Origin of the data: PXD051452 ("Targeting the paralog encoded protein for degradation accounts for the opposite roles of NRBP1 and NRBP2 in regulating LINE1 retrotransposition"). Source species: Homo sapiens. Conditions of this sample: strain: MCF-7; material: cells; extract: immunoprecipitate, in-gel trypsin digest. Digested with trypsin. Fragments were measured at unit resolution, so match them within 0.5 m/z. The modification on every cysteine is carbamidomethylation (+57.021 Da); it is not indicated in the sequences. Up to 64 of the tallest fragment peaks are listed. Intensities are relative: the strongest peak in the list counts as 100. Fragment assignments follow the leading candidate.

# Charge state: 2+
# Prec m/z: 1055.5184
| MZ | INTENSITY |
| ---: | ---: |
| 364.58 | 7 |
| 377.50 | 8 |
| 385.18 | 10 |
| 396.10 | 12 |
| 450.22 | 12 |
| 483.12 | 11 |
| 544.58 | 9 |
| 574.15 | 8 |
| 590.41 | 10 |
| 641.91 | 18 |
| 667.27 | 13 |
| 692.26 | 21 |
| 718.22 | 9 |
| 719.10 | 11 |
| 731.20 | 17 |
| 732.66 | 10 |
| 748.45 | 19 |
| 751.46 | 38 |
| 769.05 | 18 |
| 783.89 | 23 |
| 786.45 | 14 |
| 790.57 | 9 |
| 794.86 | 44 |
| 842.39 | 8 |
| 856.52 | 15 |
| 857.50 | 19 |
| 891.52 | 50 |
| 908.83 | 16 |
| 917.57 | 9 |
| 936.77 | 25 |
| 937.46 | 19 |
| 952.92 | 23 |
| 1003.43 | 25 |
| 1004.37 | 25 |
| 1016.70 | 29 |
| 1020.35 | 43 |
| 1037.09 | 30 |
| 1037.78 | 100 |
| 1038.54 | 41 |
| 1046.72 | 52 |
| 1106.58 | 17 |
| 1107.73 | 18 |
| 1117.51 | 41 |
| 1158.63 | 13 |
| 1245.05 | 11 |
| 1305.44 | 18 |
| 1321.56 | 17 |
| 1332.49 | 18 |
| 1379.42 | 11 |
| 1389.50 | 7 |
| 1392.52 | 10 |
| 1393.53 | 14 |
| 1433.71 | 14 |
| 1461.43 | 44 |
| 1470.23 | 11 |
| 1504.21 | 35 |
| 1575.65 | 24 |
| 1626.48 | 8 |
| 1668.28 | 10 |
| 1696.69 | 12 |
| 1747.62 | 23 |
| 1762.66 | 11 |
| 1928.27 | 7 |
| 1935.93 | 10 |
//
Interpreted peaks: [(377.50, "y3"), (718.22, "y8"), (917.57, "y11"), (1117.51, "y13"), (1332.49, "y15"), (1433.71, "y16"), (1321.56, "b13"), (1392.52, "b14"), (842.39, "y10-H2O"), (1935.93, "a21"), (590.41, "y6 or b5"), (1046.72, "precursor-H2O²⁺")]
Ranking:
- (ac)-SSLIFSTSQAEGAAGAAAATEK - 35%
- other - 65%